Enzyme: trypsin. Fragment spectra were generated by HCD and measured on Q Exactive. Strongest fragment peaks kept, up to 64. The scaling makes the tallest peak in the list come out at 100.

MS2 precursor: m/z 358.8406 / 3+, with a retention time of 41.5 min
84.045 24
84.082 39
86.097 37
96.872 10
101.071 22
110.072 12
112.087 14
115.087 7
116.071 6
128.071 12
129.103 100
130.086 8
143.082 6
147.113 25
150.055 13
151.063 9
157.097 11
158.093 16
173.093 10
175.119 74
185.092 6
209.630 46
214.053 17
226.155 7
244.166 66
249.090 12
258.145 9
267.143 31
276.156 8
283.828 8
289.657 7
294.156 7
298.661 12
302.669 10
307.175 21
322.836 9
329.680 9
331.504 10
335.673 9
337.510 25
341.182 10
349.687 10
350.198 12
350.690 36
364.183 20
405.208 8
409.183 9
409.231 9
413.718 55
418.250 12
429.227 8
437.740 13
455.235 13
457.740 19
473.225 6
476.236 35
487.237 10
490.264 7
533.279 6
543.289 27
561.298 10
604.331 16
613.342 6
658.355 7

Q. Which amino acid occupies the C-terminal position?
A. Residue: arginine (R).

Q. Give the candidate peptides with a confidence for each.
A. TM[Oxidation]VGHN[Deamidated]SRR [0.99]

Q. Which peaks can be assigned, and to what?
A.
110.072,imm(H)
112.087,imm(R-NH3)
158.093,y1-NH3
175.119,y1
185.092,b2-CH4SO
209.630,y3 2+
249.090,b2
267.143,y4 2+
294.156,int. VGH
335.673,y5 2+
337.510,prec-CH4SO 3+
341.182,b4-CH4SO
364.183,y6 2+
405.208,y7-NH3 2+
409.183,int. VGHN[Deamidated]
413.718,y7 2+
418.250,y3
455.235,y8-CH4SO 2+
487.237,y8 2+
533.279,y4

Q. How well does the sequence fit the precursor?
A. Since the calculated m/z is 358.8418, the error works out to -3.4 ppm.